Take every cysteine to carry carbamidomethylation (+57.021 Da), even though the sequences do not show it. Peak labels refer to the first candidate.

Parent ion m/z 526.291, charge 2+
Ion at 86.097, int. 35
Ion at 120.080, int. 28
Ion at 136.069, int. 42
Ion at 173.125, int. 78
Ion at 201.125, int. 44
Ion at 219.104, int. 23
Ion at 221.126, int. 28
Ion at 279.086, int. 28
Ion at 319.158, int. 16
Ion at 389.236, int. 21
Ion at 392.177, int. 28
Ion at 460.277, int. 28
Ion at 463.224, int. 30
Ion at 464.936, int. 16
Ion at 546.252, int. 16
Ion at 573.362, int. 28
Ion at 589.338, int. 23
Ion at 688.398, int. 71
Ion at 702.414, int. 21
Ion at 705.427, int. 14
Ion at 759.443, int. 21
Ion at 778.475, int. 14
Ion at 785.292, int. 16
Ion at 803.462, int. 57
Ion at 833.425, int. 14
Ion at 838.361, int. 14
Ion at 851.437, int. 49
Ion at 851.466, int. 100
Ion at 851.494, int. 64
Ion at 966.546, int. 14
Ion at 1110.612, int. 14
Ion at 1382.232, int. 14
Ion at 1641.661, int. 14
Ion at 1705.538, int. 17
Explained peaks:
173.13: a2
688.40: y6
851.44: y7
201.13: b2
86.10: immonium L/I
463.22: int(YDIA)
392.18: int(IYD)
460.28: y4
573.36: y5
389.24: y3
833.43: y7-18
Proposed sequence: SIYDIALEK
Match confidence: 99%
Elemental formula: C48H78N10O16 | Intensity explained: 41% | Bonds covered: 5 of 8 | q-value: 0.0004 | Protein: Aspartate ammonia-lyase (aspA, P56149) | Precursor neutral mass: 1050.567 Da

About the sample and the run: The sample: organism: Helicobacter pylori. The proteins were cleaved with trypsin.